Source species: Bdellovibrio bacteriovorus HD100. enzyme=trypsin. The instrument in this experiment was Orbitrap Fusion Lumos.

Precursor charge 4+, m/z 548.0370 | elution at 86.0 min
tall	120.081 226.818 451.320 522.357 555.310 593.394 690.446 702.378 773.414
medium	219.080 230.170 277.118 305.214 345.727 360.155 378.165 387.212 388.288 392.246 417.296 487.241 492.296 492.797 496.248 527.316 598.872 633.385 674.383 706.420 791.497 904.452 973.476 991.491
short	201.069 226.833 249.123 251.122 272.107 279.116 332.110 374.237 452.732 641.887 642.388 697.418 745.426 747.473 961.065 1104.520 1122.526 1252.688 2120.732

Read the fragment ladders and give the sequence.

In neutral form, the 4+ precursor at m/z 548.0370 has a mass of 2188.119 Da.

Start at 19.018 (water plus a proton) and follow the y series from the C-terminus:
y1 451.320: +432.302 = K(+304.21)
y2 522.357: +71.037 = A
y3 593.394: +71.037 = A
y4 690.446: +97.052 = P
y5 791.497: +101.051 = T
Interval from the last y ion to the full peptide (MH+): 1397.63 = an open gap

The b series goes from the N-terminus, and its starting value is a proton (1.007):
b1 392.246: +391.239 = S with the terminal +304.21
b2 555.310: +163.064 = Y
b3 702.378: +147.068 = F
b4 773.414: +71.036 = A
b5 904.452: +131.038 = M
b6 991.491: +87.039 = S
b7 1122.526: +131.035 = M

From b 1122.526, y 791.497 and the neutral mass: 276.11 = perhaps E + F (order unknown)

Reading, N- to C-terminus: (tmtpro)-SYFAMSM(276.11 Da)TPAAK(tmtpro) (unresolved stretches are given as masses).

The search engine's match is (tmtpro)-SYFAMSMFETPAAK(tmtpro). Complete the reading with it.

FE accounts for the 276.11 gap (calc. 276.111).
The peptide's calculated mass is 2188.119 Da.

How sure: 0.99
Peak identities: 120.081 (imm(F)) | 201.069 (internal MS-18) | 219.080 (internal MS) | 249.123 (internal FE-28) | 251.122 (internal MF-28) | 277.118 (internal FE) | 279.116 (internal MF) | 305.214 (whole tag) | 345.727 (y4^2) | 360.155 (internal FET-18) | 378.165 (internal FET) | 392.246 (b1) | 451.320 (y1) | 522.357 (y2) | 527.316 (a2) | 555.310 (b2) | 593.394 (y3) | 674.383 (a3) | 690.446 (y4) | 702.378 (b3) | 773.414 (b4) | 791.497 (y5) | 904.452 (b5) | 973.476 (b6-18) | 991.491 (b6) | 1104.520 (b7-18) | 1122.526 (b7)